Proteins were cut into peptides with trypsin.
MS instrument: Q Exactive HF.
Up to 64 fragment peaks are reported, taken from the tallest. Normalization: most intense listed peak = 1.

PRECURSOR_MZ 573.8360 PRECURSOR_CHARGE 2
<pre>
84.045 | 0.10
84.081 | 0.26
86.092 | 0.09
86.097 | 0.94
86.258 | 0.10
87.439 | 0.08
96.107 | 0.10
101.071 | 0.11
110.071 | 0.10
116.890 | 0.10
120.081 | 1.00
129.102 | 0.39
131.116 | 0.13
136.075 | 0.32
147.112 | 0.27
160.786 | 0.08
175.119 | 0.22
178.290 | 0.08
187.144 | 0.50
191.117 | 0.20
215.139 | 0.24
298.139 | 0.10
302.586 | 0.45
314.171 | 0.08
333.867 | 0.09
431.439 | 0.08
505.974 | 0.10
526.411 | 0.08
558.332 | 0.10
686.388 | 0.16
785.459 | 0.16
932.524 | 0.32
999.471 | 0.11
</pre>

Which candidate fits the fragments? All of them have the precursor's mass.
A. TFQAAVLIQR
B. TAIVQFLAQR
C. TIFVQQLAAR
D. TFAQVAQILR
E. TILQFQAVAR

Choose C, TIFVQQLAAR. Matches among the b and y ions: 1 for A, 1 for B, 6 for C, 1 for D and 3 for E.

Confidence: very strong
Matched peaks: 175.119 is y1 | 558.332 is y5 | 686.388 is y6 | 785.459 is y7 | 932.524 is y8 | 215.139 is b2 | 187.144 is a2 | 84.045 is immonium Q-NH3 | 86.097 is immonium L/I | 101.071 is immonium Q | 120.081 is immonium F